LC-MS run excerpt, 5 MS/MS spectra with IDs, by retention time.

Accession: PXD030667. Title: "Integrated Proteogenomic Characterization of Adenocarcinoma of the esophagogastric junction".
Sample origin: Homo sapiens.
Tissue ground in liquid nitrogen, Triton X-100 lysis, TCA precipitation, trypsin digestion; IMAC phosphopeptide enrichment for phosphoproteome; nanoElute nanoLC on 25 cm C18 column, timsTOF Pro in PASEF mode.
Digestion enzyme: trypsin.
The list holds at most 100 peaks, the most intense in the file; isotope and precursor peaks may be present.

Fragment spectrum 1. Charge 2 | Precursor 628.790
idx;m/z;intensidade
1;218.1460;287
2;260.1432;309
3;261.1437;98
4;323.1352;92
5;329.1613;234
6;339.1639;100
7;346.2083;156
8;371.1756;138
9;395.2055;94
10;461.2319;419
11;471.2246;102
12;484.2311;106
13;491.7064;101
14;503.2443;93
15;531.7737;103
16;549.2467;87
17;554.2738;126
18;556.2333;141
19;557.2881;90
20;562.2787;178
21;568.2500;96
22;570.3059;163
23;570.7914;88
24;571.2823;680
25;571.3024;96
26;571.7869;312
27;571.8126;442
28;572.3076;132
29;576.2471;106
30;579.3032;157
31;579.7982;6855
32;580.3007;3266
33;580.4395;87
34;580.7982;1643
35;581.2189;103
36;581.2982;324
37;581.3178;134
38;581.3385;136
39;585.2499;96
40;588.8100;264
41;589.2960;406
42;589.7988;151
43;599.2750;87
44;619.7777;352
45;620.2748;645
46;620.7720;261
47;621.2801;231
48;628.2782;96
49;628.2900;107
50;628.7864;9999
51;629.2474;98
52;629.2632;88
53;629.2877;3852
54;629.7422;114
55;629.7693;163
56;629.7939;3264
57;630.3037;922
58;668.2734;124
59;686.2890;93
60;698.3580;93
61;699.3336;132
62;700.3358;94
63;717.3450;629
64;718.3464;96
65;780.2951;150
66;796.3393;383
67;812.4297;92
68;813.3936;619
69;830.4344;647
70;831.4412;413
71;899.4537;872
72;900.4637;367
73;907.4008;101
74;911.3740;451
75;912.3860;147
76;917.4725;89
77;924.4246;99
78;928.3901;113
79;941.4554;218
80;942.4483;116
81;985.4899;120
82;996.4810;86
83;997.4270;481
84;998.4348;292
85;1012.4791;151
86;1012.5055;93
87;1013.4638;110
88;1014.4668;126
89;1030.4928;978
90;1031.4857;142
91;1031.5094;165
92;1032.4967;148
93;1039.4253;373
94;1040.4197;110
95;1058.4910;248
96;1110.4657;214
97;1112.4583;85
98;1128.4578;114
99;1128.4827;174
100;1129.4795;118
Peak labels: 218.1460 y2 +AK, 346.2083 y3 +Q, 461.2319 y4 +D, 589.2960 y5 +Q, 717.3450 y6 +Q, 830.4344 y7 +L, 997.4270 y8 +S(+79.97), 1128.4827 y9 +M, 260.1432 b2 +KM, 668.2734 b5 +S(+79.97)LQ, 796.3393 b6 +Q, 911.3740 b7 +D, 1039.4253 b8 +Q, 1110.4657 b9 +A, 571.2823 y5-H2O, 699.3336 y6-H2O, 812.4297 y7-H2O, 899.4537 y8-H3PO4, 1030.4928 y9-H3PO4, 556.2333 y9-NH3 2+, 329.1613 b3-H3PO4, 570.3059 b5-H3PO4, 698.3580 b6-H3PO4, 813.3936 b7-H3PO4, 941.4554 b8-H3PO4, 471.2246 b8-H3PO4 2+, 1012.4791 b9-H3PO4, 579.7982 precursor-H3PO4 2+, 619.7777 precursor-H2O 2+, 620.2748 precursor-NH3 2+, 628.7864 precursor 2+, 261.1437 b2 M+1, 580.3007 precursor-H3PO4 2+ M+1, 580.7982 precursor-H3PO4 2+ M+2, 581.2982 precursor-H3PO4 2+ M+3, 620.7720 precursor-NH3 2+ M+1, 629.2877 precursor 2+ M+1, 629.7939 precursor 2+ M+2, 700.3358 y6-H2O M+1, 718.3464 y6 M+1, 831.4412 y7 M+1, 900.4637 y8-H3PO4 M+1, 998.4348 y8 M+1, 1040.4197 b8 M+1, 1129.4795 y9 M+1
Assignment: KMS(+79.97)LQQDQAK
Match confidence: secure
Other contenders: -

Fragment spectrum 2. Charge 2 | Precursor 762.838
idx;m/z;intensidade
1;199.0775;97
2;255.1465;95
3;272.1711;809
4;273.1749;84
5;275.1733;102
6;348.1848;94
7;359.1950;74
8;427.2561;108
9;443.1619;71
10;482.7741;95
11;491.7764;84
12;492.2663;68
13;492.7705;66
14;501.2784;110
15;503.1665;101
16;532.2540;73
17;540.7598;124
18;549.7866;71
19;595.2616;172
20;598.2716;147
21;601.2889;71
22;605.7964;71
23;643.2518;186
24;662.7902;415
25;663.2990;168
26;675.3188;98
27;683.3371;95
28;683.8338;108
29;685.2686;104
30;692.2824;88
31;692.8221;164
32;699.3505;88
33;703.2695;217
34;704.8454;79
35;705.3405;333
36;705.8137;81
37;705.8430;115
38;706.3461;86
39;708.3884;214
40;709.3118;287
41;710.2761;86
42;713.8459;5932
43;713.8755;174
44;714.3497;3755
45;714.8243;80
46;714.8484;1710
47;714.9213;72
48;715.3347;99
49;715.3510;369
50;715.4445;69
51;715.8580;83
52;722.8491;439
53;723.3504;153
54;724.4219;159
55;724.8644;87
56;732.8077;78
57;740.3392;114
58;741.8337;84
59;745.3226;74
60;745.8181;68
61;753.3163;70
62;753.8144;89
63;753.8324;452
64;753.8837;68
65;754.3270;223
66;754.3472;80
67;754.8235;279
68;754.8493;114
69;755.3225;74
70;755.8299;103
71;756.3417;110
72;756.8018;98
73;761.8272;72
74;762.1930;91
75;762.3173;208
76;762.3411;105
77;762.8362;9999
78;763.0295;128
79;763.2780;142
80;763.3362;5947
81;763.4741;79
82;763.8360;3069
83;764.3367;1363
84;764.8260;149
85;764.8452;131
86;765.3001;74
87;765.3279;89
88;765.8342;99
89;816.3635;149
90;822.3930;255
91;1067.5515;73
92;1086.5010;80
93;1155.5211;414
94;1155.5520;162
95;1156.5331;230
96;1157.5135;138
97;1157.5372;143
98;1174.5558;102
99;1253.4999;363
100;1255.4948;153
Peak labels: 272.1711 y2 +PR, 595.2616 y4 +RS(+79.97), 1086.5010 b9, 1253.4999 b10 +S(+79.97), 1155.5211 b10-H3PO4, 713.8459 precursor-H3PO4 2+, 753.8324 precursor-H2O 2+, 762.8362 precursor 2+, 273.1749 y2 M+1, 714.3497 precursor-H3PO4 2+ M+1, 714.8484 precursor-H3PO4 2+ M+2, 715.3510 precursor-H3PO4 2+ M+3, 763.3362 precursor 2+ M+1, 763.8360 precursor 2+ M+2, 764.3367 precursor 2+ M+3, 1156.5331 b10-H3PO4 M+1, 1157.5372 b10-H3PO4 M+2
Assignment: MEAFPWAPRS(+79.97)PR
Match confidence: probable
Other contenders: -

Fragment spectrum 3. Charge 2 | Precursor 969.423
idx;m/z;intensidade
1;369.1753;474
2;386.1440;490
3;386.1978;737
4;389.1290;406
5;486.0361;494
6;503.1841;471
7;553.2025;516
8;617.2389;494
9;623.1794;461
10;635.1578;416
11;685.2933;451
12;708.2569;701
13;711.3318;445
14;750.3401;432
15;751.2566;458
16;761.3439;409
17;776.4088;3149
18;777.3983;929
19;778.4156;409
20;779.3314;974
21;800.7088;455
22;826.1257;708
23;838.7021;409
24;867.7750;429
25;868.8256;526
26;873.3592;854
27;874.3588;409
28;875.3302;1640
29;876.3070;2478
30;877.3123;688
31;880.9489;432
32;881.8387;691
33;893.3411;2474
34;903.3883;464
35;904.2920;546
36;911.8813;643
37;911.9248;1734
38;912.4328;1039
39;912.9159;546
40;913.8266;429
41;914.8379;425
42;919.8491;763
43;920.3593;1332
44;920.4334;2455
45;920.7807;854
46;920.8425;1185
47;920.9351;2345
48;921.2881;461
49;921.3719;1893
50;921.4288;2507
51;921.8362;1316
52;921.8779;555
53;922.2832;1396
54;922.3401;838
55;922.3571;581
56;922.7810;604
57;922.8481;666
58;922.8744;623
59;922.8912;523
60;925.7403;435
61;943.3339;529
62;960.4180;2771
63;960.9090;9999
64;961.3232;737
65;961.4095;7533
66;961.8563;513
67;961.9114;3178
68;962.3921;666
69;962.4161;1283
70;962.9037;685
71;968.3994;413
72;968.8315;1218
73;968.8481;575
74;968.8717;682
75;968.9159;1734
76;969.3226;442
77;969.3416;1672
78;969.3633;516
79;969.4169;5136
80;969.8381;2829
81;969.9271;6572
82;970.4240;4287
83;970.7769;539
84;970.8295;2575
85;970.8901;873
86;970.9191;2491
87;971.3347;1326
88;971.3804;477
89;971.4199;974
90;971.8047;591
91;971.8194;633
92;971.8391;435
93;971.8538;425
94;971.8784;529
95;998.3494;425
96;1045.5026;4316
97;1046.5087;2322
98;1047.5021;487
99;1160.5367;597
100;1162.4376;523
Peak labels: 776.4088 y6, 1045.5026 y9 +PGD, 1160.5367 y10 +D, 386.1978 b3 +QEK, 553.2025 b4 +S(+79.97), 893.3411 b7 +PQD, 1162.4376 b10 +PGD, 369.1753 b3-NH3, 875.3302 b7-H2O, 876.3070 b7-NH3, 873.3592 b15-H2O 2+, 920.4334 precursor-H3PO4 2+, 960.4180 precursor-H2O 2+, 960.9090 precursor-NH3 2+, 877.3123 b7-NH3 M+1, 920.9351 precursor-H3PO4 2+ M+1, 921.4288 precursor-H3PO4 2+ M+2, 961.4095 precursor-NH3 2+ M+1, 961.9114 precursor-NH3 2+ M+2, 962.4161 precursor-NH3 2+ M+3, 1046.5087 y9 M+1
Assignment: QEKS(+79.97)PQDPGDPVQYNR
Match confidence: probable
Other contenders: -

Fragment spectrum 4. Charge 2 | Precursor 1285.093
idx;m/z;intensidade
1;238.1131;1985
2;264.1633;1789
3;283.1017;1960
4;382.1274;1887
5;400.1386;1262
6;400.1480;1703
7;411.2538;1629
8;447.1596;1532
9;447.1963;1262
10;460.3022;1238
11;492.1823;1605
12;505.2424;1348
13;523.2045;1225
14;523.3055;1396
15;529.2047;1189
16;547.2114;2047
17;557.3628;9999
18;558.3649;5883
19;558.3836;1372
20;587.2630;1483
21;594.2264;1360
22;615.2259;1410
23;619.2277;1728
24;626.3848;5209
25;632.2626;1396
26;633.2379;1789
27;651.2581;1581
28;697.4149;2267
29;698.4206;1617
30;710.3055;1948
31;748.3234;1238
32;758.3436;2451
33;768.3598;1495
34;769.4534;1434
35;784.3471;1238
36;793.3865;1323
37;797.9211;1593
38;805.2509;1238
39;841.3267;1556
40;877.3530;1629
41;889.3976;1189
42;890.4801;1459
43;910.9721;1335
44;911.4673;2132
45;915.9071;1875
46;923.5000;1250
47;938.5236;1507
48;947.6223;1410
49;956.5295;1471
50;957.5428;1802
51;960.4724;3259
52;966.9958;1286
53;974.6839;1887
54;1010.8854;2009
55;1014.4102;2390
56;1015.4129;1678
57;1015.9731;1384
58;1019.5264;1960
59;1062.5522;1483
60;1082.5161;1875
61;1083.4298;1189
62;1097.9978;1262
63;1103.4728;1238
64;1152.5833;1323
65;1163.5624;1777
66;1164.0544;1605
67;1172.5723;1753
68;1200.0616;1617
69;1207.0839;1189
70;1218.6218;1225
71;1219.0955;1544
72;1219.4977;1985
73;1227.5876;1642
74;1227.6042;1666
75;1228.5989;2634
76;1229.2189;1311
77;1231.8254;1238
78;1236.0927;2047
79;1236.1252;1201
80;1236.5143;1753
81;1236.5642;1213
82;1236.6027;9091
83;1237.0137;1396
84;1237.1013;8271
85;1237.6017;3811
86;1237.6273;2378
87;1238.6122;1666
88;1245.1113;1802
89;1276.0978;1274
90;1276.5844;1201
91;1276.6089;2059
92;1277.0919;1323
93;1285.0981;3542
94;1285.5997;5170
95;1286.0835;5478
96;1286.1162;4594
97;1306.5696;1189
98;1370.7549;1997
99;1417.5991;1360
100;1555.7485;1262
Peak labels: 557.3628 y5, 523.2045 b6, 651.2581 b7 +Q, 748.3234 b8 +P, 877.3530 b9 +E, 1014.4102 b10 +H, 758.3436 b15 2+, 626.3848 y6-H3PO4, 697.4149 y7-H3PO4, 956.5295 y10-H3PO4, 1370.7549 y14-H3PO4, 797.9211 y16-H3PO4 2+, 910.9721 y18-H3PO4 2+, 633.2379 b7-H2O, 1083.4298 b11-H2O, 1236.0927 precursor-H3PO4 2+, 1276.0978 precursor-H2O 2+, 1285.0981 precursor 2+, 558.3649 y5 M+1, 698.4206 y7-H3PO4 M+1, 911.4673 y18-H3PO4 2+ M+1, 1015.4129 b10 M+1, 1276.6089 precursor-H2O 2+ M+1, 1285.5997 precursor 2+ M+1
Assignment: SSSSSSQPEHSAMLVSTAAS(+79.97)PSLIK
Match confidence: secure
Other contenders: -

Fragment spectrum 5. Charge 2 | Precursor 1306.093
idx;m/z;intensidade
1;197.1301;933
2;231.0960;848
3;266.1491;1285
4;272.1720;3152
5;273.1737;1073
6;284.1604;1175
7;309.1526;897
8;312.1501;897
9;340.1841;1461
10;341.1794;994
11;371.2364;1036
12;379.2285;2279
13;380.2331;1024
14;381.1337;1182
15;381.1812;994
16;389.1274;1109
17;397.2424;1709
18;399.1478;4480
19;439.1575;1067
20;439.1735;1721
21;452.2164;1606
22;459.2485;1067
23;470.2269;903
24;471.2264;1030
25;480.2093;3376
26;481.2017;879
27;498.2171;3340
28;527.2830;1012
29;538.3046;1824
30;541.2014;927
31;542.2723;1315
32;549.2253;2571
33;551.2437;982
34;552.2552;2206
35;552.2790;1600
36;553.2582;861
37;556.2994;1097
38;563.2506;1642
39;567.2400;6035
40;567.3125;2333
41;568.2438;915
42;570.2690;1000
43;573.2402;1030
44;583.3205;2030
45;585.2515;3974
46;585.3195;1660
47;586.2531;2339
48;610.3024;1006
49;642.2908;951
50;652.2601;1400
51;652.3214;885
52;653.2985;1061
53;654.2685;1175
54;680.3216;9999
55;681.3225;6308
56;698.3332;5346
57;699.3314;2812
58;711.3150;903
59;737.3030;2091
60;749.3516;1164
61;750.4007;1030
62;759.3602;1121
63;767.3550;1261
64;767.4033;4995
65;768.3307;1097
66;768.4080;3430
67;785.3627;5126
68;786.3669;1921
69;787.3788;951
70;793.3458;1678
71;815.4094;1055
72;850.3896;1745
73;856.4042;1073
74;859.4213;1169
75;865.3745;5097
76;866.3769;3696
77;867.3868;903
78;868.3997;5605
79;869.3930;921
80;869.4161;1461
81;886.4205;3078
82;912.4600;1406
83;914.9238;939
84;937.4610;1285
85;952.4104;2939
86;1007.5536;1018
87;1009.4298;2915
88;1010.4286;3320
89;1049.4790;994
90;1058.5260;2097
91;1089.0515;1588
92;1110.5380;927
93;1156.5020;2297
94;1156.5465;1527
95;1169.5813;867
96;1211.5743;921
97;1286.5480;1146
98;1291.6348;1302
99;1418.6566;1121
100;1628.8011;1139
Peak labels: 272.1720 y2 +PR, 439.1735 y3 +S(+79.97), 552.2552 y4 +L, 768.3307 y6 +SE, 865.3745 y7 +P, 952.4104 y8 +S, 1009.4298 y9 +G, 1156.5020 y10 +F, 399.1478 b4, 498.2171 b5 +V, 585.2515 b6 +S, 698.3332 b7 +L, 785.3627 b8 +S, 886.4205 b9 +T, 583.3205 y5-H3PO4, 767.4033 y7-H3PO4, 1058.5260 y10-H3PO4, 381.1337 b4-H2O, 480.2093 b5-H2O, 567.2400 b6-H2O, 680.3216 b7-H2O, 767.3550 b8-H2O, 868.3997 b9-H2O, 470.2269 a5, 197.1301 PV internal, 231.0960 ET internal, 266.1491 PVS-H2O internal, 284.1604 PVS internal, 340.1841 PLE internal, 397.2424 PVSL internal, 585.3195 PVSLST internal, 273.1737 y2 M+1, 553.2582 y4 M+1, 568.2438 b6-H2O M+1, 586.2531 b6 M+1, 681.3225 b7-H2O M+1, 699.3314 b7 M+1, 768.4080 y7-H3PO4 M+1, 786.3669 b8 M+1, 866.3769 y7 M+1, 867.3868 y7 M+2, 1010.4286 y9 M+1
Assignment: EGDPVSLSTPLETEFGSPSELS(+79.97)PR
Match confidence: secure
Other contenders: -